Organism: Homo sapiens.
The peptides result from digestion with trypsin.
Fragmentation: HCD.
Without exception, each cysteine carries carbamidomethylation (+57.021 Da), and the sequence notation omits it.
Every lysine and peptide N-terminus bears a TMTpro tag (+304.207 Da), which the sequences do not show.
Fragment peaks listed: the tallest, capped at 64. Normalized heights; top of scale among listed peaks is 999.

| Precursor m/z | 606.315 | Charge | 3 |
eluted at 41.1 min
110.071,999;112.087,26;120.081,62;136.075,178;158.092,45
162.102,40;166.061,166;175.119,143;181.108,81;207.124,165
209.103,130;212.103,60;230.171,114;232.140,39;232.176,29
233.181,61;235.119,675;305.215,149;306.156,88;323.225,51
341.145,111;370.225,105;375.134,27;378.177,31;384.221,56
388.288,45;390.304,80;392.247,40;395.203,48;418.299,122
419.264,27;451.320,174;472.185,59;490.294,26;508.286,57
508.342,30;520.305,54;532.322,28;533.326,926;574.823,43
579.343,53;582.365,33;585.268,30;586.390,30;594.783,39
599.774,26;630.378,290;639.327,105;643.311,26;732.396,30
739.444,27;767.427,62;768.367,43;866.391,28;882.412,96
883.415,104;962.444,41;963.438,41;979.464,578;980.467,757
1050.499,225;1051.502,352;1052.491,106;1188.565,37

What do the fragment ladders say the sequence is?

Precursor record: m/z 606.315 | charge 3+ | neutral mass 1815.923 Da.

Take water plus a proton (19.018) as the start and read the y series from the C-terminus:
y1 175.119: +156.101 = R
y2 232.140: +57.021 = G
y3 395.203: +163.063 = Y
y4 508.286: +113.083 = L/I
y5 639.327: +131.041 = M
y6 768.367: +129.040 = E
y7 882.412: +114.045 = N
y8 979.464: +97.052 = P
y9 1050.499: +71.035 = A
Last y ion to whole peptide (MH+): 766.43 = a stretch of undetermined residues

Here is the b series, read from the N-terminus and starting from a proton (1.007):
b1 418.299: +417.292 = L/I with the terminal +304.21
b2 533.326: +115.027 = D
b3 630.378: +97.052 = P
b4 767.427: +137.049 = H

Matched to IDPHAPNEMLYGR, 1815.926 Da calc. These steps cannot tell L from I.

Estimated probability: 0.99
Assigned peaks:
imm H 110.071
imm R-NH3 112.087
imm Y 136.075
y1-NH3 158.092
y1 175.119
HA-CO internal 181.108
PH-CO internal 207.124
HA internal 209.103
PN internal 212.103
y2 232.140
PH internal 235.119
whole tag 305.215
PHA internal 306.156
PNE internal 341.145
NEM internal 375.134
y3-NH3 378.177
b4++ 384.221
a1 390.304
y3 395.203
b1 418.299
PNEM internal 472.185
y4 508.286
b2 533.326
PNEML internal 585.268
b3 630.378
y5 639.327
a4 739.444
b4 767.427
y6 768.367
y7 882.412
y7 13C 883.415
y8-NH3 962.444
y8 979.464
y9 1050.499